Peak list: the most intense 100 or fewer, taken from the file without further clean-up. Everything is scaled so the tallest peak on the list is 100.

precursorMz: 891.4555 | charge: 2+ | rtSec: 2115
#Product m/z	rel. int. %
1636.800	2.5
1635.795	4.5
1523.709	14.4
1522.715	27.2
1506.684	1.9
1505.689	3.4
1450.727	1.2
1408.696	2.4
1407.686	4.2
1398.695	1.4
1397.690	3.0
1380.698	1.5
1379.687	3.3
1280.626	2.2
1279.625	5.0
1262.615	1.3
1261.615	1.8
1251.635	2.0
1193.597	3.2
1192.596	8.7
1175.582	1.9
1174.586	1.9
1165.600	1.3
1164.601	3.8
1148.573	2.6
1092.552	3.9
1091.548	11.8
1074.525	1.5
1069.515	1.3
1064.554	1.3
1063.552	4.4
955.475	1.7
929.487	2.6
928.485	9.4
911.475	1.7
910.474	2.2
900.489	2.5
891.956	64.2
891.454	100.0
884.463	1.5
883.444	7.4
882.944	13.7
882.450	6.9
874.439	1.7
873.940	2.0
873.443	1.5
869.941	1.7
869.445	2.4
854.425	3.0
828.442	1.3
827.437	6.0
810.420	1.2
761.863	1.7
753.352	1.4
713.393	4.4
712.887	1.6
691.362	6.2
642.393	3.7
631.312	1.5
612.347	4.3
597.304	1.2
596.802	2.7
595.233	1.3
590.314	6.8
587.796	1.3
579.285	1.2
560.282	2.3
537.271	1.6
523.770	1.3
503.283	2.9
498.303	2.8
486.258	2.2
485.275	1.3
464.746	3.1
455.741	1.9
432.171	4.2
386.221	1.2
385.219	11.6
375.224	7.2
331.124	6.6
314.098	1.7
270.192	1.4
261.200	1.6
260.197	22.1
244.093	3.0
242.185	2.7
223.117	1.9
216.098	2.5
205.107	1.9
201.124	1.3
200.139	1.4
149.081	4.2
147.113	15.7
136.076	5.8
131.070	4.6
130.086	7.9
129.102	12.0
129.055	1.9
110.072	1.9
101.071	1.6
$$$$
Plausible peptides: {"RLDINTNTYTSQDLK": "99%"}
Elemental formula: C75H124N22O28
Calculated mass: 1780.8955 Da
Mass error: +0.5 ppm
Share of listed intensity explained: 91%
Bonds covered: 13 of 14
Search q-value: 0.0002
Protein match: Nucleotide exchange factor SIL1 (SIL1, Q9H173)
Protein positions: 118-132
Order taken from the database: R1-L2
Peaks accounted for:
y1	147.11
y2	260.20
y3	375.22
y4	503.28
y5	590.31
y6	691.36
y7	854.43
y8	955.48
y9	1069.52
y12	1397.69
b2	270.19
b3	385.22
b4	498.30
b5	612.35
b6	713.39
b7	827.44
b8	928.49
b8²⁺	464.75
b9	1091.55
b10	1192.60
b10²⁺	596.80
b11	1279.63
b12	1407.69
b13	1522.72
b13²⁺	761.86
b14	1635.80
y1-H2O	129.10
y1-NH3	130.09
y2-H2O	242.19
y4-H2O	485.28
y4-NH3	486.26
y12-H2O	1379.69
b8-H2O	910.47
b8-H2O²⁺	455.74
b9-NH3	1074.53
b9-H2O²⁺	537.27
b10-H2O	1174.59
b10-H2O²⁺	587.80
b11-H2O	1261.62
b11-H2O²⁺	631.31
b13-NH3	1505.69
b13-NH3²⁺	753.35
a8	900.49
a9	1063.55
a10	1164.60
a11	1251.64
precursor-H2O²⁺	882.45
precursor-NH3²⁺	882.94
precursor²⁺	891.45
int. NT	216.10
int. QD	244.09
int. SQD	331.12
int. TSQD	432.17
immonium Q	101.07
immonium Y	136.08
y2 13C	261.20
b3 13C	386.22
b10²⁺ 13C	597.30
b7 13C	828.44
precursor-NH3²⁺ 13C	883.44
precursor²⁺ 13C	891.96
b8-H2O 13C	911.48
b8 13C	929.49
a9 13C	1064.55
b9 13C	1092.55
a10 13C	1165.60
b10-H2O 13C	1175.58
b10 13C	1193.60
b11-H2O 13C	1262.62
b11 13C	1280.63
y12-H2O 13C	1380.70
y12 13C	1398.70
b12 13C	1408.70
b13-NH3 13C	1506.68
b13 13C	1523.71
b14 13C	1636.80

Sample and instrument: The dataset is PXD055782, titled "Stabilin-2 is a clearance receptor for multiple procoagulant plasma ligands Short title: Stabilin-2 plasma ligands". Derived from Homo sapiens. Sample details: material: cultured cells incubated with human plasma; treatment: human plasma and biotin (TurboID proximity labeling); extract: streptavidin pull-down of biotinylated proteins. enzyme=trypsin. How were the spectra acquired? On Q Exactive, using HCD.